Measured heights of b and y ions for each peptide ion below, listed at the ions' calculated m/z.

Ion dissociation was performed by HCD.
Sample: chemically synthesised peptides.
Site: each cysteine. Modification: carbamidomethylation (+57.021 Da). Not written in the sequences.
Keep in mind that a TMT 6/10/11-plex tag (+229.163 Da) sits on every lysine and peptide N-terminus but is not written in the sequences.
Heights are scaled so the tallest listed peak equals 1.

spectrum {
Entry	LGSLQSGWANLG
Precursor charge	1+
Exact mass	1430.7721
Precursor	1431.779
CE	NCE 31
m/z,intensity,ion
343.254,0.30,b1
400.276,0.18,b2
487.308,0.52,b3
600.392,0.63,b4
728.450,1.00,b5
815.482,0.62,b6
872.504,0.76,b7
1058.583,0.81,b8
1129.620,0.65,b9
1243.663,0.81,b10
1356.747,0.34,b11
}

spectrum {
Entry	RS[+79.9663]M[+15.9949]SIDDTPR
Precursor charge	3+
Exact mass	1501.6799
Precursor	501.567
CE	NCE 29
m/z,intensity,ion
175.119,0.23,y1
193.639,0.06,b1^2
272.172,0.14,y2
277.138,0.46,b2^2
350.656,0.08,b3^2
373.219,1.00,y3
394.172,0.20,b4^2
450.714,0.09,b5^2
488.246,0.46,y4
508.228,0.42,b6^2
565.741,0.93,b7^2
603.273,0.52,y5
616.265,0.11,b8^2
716.357,0.28,y6
803.389,0.18,y7
950.425,0.09,y8
}

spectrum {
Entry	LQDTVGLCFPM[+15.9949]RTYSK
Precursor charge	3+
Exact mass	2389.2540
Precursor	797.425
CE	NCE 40
m/z,intensity,ion
343.254,0.61,b1
376.276,0.45,y1
442.264,0.10,y5^2
463.308,0.36,y2
471.313,0.30,b2
586.340,1.00,b3
626.371,0.44,y3
687.387,0.52,b4
727.419,0.38,y4
786.456,0.39,b5
843.477,0.71,b6
883.520,0.04,y5
956.561,0.39,b7
1116.592,0.26,b8
1263.661,0.12,b9
}

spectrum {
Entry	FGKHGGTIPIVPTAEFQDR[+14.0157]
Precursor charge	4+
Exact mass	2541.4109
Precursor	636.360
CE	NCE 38
m/z,intensity,ion
189.135,0.19,y1
304.162,0.02,y2
329.204,0.01,b5^3
348.211,0.05,b6^3
377.239,0.02,b1
381.894,0.13,b7^3
396.263,0.02,b3^2
419.589,0.07,b8^3
432.220,0.04,y3
451.940,0.01,b9^3
464.792,0.06,b4^2
489.238,0.13,y8^2
493.303,0.03,b5^2
521.814,0.05,b6^2
572.337,0.52,b7^2
579.289,0.11,y4
628.879,1.00,b8^2
677.406,0.19,b9^2
708.331,0.08,y5
733.948,0.39,b10^2
779.368,0.21,y6
783.482,0.08,b11^2
880.416,0.17,y7
977.469,0.43,y8
1256.752,0.03,b8
}

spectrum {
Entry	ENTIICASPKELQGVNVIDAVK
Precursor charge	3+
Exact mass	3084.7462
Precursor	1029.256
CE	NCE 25
m/z,intensity,ion
359.213,0.10,b1
376.276,0.35,y1
473.256,0.06,b2
475.344,0.06,y2
546.381,0.77,y3
574.303,0.10,b3
661.408,0.16,y4
687.387,0.23,b4
774.492,0.19,y5
786.945,0.13,b10^2
800.472,0.19,b5
851.466,0.19,b11^2
873.561,0.10,y6
908.008,0.29,b12^2
960.502,0.06,b6
972.037,0.39,b13^2
984.598,0.42,y14^2
987.604,0.26,y7
1000.548,0.16,b14^2
1050.082,0.39,b15^2
1063.633,0.10,y16^2
1107.104,0.16,b16^2
1118.571,0.19,b8
1143.648,0.48,y17^2
1156.638,0.35,b17^2
1200.190,0.35,y18^2
1213.180,0.19,b18^2
1256.732,0.10,y19^2
1270.693,1.00,b19^2
1306.212,0.10,b20^2
1355.746,0.29,b21^2
1364.278,0.13,y21^2
1384.836,0.06,y11
}

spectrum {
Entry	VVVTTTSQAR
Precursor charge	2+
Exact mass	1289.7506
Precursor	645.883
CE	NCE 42
m/z,intensity,ion
175.119,1.00,y1
246.156,0.08,y2
329.239,0.53,b1
428.307,0.39,b2
461.247,0.05,y4
527.375,0.30,b3
562.294,0.07,y5
628.423,0.18,b4
663.342,0.08,y6
729.471,0.10,b5
764.390,0.14,y7
830.518,0.04,b6
863.458,0.20,y8
962.527,0.29,y9
}